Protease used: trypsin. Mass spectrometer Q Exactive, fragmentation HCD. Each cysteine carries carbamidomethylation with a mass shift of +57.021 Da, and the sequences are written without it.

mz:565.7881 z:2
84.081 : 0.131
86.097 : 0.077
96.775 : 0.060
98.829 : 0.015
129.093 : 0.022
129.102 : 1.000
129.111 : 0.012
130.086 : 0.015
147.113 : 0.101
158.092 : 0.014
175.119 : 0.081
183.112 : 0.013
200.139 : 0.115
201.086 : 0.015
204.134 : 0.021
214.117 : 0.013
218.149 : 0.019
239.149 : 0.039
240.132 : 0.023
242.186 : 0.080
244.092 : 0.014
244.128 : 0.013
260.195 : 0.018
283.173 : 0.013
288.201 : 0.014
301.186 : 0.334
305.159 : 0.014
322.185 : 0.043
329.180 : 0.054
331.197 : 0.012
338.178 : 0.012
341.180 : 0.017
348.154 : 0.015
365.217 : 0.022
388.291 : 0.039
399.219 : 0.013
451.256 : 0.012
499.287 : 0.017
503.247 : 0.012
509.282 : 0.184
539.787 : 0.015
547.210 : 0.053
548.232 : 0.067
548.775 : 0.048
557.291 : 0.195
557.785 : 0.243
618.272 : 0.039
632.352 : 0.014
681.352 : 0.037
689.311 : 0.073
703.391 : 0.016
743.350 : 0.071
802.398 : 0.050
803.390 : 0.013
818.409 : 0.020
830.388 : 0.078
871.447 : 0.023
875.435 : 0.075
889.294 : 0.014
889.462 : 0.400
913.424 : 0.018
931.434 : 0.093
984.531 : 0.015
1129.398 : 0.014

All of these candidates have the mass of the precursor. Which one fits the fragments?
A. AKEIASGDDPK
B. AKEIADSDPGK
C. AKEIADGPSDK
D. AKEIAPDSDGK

The answer is B. Match counts for b and y ions: 7 for A, 11 for B, 8 for C and 8 for D.

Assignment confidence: 99%
Peak identities: imm(K-17) = 84.081, imm(L/I) = 86.097, y1-18 = 129.102, y1-17 = 130.086, y1 = 147.113, b2-17 = 183.112, b2 = 200.139, y2 = 204.134, y3 = 301.186, b3 = 329.180, y5 = 503.247, y6 = 618.272, y7 = 689.311, y8 = 802.398, b8 = 830.388, y9-18 = 913.424, y9 = 931.434